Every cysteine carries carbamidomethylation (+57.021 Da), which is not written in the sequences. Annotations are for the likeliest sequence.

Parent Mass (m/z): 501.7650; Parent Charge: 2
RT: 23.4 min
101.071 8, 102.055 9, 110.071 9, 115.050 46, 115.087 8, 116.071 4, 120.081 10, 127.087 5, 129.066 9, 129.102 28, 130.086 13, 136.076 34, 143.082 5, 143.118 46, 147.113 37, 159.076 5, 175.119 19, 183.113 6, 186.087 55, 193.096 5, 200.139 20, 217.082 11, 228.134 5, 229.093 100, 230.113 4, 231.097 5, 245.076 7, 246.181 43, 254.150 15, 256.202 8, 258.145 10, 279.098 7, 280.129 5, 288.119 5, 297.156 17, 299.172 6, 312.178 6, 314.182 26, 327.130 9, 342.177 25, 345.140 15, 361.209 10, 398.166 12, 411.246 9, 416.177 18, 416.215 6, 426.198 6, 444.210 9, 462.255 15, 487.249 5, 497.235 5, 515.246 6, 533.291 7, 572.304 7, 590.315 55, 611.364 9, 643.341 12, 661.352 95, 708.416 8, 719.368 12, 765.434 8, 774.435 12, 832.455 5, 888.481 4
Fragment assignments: 101.071 [int. AG-CO], 115.050 [b(1)], 129.066 [int. AG], 129.102 [y(1)-H2O], 130.086 [y(1)-NH3], 147.113 [y(1)], 200.139 [int. NI-CO], 217.082 [int. TD], 228.134 [int. NI], 229.093 [b(2)], 230.113 [int. GAT], 246.181 [y(2)], 258.145 [y(5)-H2O++], 288.119 [int. ATD], 299.172 [int. NIA], 314.182 [a(3)], 342.177 [b(3)], 345.140 [int. GATD], 361.209 [y(3)], 462.255 [y(4)], 533.291 [y(5)], 572.304 [y(6)-H2O], 590.315 [y(6)], 643.341 [y(7)-H2O], 661.352 [y(7)], 774.435 [y(8)], 888.481 [y(9)]
Candidate: [Carbamyl]-ANIAGATDVK
Confidence: very high, 99%
PTMs: carbamylation on the N-terminus
Elemental formula: C41H71N13O16
Monoisotopic mass: 1001.5142 Da
Error: +1.3 ppm
Intensity explained: 60%
Bonds covered: 9 of 9
Species: Homo sapiens
Order not fixed by the main ion series: none

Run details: The sample material stems from Homo sapiens. Experimental condition: clinical group: histologically normal; time: adult; material: heart; extract: basic reversed-phase peptide fractionation; method: basic reversed-phase fractionation, LTQ Orbitrap Velos; fraction: 08. Proteins were proteolysed with trypsin. Precursors were fragmented using HCD.